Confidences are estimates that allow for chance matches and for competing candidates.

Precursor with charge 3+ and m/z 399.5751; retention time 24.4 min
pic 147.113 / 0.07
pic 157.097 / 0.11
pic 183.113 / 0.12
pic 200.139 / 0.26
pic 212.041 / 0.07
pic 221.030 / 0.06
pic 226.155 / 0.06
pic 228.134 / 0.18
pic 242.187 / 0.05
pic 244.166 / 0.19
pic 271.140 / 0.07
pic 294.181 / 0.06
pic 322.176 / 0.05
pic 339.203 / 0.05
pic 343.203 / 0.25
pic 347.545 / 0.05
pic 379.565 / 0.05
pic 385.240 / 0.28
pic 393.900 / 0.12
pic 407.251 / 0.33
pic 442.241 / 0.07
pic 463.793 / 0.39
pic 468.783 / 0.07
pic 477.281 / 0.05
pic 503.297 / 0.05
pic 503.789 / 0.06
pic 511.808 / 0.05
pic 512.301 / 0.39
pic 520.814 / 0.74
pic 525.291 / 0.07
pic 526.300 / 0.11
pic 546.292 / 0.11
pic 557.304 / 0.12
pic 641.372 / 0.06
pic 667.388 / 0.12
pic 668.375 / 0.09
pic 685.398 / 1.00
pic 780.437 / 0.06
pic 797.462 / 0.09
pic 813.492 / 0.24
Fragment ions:
y6 685.398
y9^2+ 520.814
y9-NH3^2+ 512.301
y8^2+ 463.793
y7^2+ 407.251
internal NL-CO 200.139
y6^2+ 343.203
y7 813.492
y2 244.166
internal NL 228.134
y6-H2O 667.388
precursor-NH3^3+ 393.900
b1 157.097
y6-NH3 668.375
b2 271.140
y1 147.113
internal PRST 442.241
y2-H2O 226.155
internal LK 242.187
y9^3+ 347.545
y9-H2O^2+ 511.808
b8^2+ 477.281
Proposed sequence: (+43.01)-LNLKPRSTPK
Reliability: 0.85
Modifications: carbamylation on the N-terminus; Calculated mass: 1195.7037 Da; Error: -0.2 ppm; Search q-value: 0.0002; Source protein: Eukaryotic translation initiation factor 4B (EIF4B, P23588); Location: 334-343; Taxon: Homo sapiens; Observed mass: 1195.703 Da; Order not shown by the fragments: P5-T8

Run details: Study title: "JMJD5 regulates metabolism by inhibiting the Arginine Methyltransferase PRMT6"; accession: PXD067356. The study's record names Homo sapiens and Mus musculus. Experimental condition: genotype: JMJD5 wild type. Digested with trypsin. Run on Orbitrap Fusion Lumos, fragmented with HCD.